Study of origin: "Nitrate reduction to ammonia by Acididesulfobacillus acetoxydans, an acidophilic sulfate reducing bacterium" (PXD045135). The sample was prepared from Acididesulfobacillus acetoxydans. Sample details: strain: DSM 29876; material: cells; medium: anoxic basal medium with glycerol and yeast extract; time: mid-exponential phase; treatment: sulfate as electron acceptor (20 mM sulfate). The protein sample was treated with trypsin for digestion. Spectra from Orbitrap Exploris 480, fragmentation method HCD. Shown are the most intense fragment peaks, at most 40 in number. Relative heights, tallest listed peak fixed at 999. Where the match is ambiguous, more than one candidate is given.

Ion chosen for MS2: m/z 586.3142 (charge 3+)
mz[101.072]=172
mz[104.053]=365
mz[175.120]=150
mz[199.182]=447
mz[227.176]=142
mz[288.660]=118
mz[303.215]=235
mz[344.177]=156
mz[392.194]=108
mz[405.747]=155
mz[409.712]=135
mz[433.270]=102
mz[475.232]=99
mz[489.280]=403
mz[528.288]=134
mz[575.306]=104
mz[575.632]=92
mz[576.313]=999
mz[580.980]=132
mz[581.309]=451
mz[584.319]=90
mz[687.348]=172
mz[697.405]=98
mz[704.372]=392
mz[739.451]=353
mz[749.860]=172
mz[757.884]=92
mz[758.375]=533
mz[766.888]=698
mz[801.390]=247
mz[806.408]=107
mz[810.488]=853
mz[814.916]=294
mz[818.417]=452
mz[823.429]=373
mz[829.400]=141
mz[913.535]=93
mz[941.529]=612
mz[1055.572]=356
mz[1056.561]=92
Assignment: not identified
Observed mass: 1755.921 Da